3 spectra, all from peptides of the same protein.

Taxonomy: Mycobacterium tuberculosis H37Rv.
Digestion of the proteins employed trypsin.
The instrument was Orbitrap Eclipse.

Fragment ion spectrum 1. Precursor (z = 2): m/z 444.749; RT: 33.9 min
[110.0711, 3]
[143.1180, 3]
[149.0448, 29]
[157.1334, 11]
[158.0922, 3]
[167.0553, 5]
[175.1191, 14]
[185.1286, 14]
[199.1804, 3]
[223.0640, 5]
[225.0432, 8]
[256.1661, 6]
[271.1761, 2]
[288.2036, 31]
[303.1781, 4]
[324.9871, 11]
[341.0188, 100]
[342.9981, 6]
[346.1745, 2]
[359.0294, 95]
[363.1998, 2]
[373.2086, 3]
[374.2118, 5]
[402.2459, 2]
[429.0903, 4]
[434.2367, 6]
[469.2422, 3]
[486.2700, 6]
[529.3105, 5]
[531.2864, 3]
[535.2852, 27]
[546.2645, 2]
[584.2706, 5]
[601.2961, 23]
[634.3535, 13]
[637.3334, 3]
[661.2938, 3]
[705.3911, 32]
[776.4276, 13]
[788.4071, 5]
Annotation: [(175.1191, "y1 +R"), (288.2036, "y2 +I"), (486.2700, "b4"), (601.2961, "b5 +D"), (158.0922, "y1-NH3"), (271.1761, "y2-NH3"), (469.2422, "b4-NH3"), (584.2706, "b5-NH3")]
Possible sequences:
1) RTLDDIR (confidence 85%)
2) something else (confidence 15%)
Looks chimeric with: LAAVTASTR (2+, m/z 445.26): b2 185.1286, b3 256.1661, y3 363.1998, y4 434.2367, y5 535.2852, y6 634.3535, y7 705.3911, y8 776.4276

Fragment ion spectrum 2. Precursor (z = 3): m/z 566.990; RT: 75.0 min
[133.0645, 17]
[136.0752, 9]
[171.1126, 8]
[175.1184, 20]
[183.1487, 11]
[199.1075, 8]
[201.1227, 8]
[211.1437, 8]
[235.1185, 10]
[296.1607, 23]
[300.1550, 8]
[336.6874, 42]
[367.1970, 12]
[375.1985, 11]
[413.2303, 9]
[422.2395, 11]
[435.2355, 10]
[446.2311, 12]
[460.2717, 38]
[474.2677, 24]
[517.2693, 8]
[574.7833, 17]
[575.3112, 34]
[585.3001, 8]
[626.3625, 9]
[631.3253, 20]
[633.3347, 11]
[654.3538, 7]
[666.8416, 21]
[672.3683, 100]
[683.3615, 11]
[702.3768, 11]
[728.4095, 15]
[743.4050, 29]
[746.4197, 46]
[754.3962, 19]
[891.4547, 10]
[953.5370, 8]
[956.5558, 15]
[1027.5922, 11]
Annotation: [(175.1184, "y1 +R"), (375.1985, "y3 +AE"), (474.2677, "y4 +V"), (575.3112, "y5 +T"), (672.3683, "y6 +P"), (336.6874, "y6++"), (743.4050, "y7 +A"), (953.5370, "y9 +PL"), (201.1227, "b2 +IS"), (435.2355, "b4 +PH"), (633.3347, "b6 +PT"), (746.4197, "b7 +I"), (422.2395, "b8++ +P"), (956.5558, "b9 +L"), (1027.5922, "b10 +A"), (654.3538, "y6-H2O"), (728.4095, "b7-H2O"), (413.2303, "b8-H2O++"), (171.1126, "internal VA"), (183.1487, "internal IP-CO"), (199.1075, "internal PT"), (211.1437, "internal IP"), (235.1185, "internal PH"), (300.1550, "internal VAE")]
Possible sequences:
1) ISPHPTIPLAPTVAER (confidence 99%)

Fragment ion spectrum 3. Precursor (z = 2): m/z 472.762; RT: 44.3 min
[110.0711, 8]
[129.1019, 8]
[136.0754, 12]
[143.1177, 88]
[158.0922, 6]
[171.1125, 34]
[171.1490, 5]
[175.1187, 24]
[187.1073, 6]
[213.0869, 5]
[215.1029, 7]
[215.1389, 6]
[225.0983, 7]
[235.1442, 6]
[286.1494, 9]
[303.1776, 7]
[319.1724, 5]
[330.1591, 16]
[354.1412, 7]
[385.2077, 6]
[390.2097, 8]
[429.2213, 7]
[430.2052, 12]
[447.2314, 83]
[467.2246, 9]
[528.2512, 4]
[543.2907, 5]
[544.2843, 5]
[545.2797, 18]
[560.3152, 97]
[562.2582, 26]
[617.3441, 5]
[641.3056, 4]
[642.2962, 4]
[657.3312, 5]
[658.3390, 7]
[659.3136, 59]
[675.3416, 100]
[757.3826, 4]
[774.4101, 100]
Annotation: [(175.1187, "y1 +R"), (303.1776, "y2 +Q"), (390.2097, "y3 +S"), (447.2314, "y4 +G"), (560.3152, "y5 +L"), (675.3416, "y6 +D"), (774.4101, "y7 +V"), (171.1125, "b2 +AV"), (385.2077, "b4 +VD"), (158.0922, "y1-NH3"), (286.1494, "y2-NH3"), (429.2213, "y4-H2O"), (430.2052, "y4-NH3"), (543.2907, "y5-NH3"), (657.3312, "y6-H2O"), (757.3826, "y7-NH3"), (143.1177, "a2"), (187.1073, "internal VD-CO"), (215.1029, "internal VD")]
Possible sequences:
1) AVVDLGSQR (confidence 99%)

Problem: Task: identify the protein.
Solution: NAD-specific glutamate dehydrogenase (gdh, O53203).